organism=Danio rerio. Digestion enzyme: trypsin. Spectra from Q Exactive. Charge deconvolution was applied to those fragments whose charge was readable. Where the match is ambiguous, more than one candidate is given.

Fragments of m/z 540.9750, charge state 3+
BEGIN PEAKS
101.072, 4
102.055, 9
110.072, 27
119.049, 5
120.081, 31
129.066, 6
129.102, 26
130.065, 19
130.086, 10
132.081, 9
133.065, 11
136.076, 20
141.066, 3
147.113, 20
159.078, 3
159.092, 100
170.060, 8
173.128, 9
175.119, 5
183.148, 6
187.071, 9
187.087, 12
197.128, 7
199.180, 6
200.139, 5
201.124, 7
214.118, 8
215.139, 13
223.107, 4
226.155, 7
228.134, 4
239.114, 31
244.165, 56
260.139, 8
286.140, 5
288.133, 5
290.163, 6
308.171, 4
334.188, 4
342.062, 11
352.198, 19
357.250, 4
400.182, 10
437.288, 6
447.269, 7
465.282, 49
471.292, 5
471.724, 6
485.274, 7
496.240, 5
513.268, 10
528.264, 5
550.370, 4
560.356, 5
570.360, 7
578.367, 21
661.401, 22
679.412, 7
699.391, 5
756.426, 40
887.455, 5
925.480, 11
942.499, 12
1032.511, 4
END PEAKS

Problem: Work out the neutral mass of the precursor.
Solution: The neutral mass is 1619.903 Da, from (m/z − 1.00728) × 3.

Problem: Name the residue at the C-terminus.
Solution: It is lysine (K).

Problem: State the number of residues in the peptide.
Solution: A total of 14 residues.

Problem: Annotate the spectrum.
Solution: 147.113 -> y1, 244.165 -> y2, 357.250 -> y3, 471.292 -> y4, 570.360 -> y5, 756.426 -> y7, 942.499 -> y8, 239.114 -> b2, 352.198 -> b3, 465.282 -> b4, 578.367 -> b5, 679.412 -> b6, 129.102 -> y1-H2O, 130.086 -> y1-NH3, 226.155 -> y2-H2O, 925.480 -> y8-NH3, 334.188 -> b3-H2O, 447.269 -> b4-H2O, 560.356 -> b5-H2O, 661.401 -> b6-H2O, 437.288 -> a4, 550.370 -> a5, 187.071 -> int(GE), 197.128 -> int(TI-H2O), 200.139 -> int(NI-CO), 214.118 -> int(VN), 215.139 -> int(TI), 228.134 -> int(NI), 260.139 -> int(TW-CO), 286.140 -> int(GEV), 288.133 -> int(TW), 400.182 -> int(GEVN), 102.055 -> E immonium, 110.072 -> H immonium, 159.092 -> W immonium

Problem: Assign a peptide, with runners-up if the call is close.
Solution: HTIIITWGEVNIPK (0.99)

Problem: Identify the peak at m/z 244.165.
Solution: m/z 244.165 is labelled y2, which refers to the last 2 residues (PK), charge 1+.

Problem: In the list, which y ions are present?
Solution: y1, y2, y3, y4, y5, y7 and y8.

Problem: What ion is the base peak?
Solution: m/z 159.092: W immonium, the immonium ion of tryptophan.

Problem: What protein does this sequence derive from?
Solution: Filamin-C isoform X1 (flnca, A0AC58IZ27), residues 763 to 776.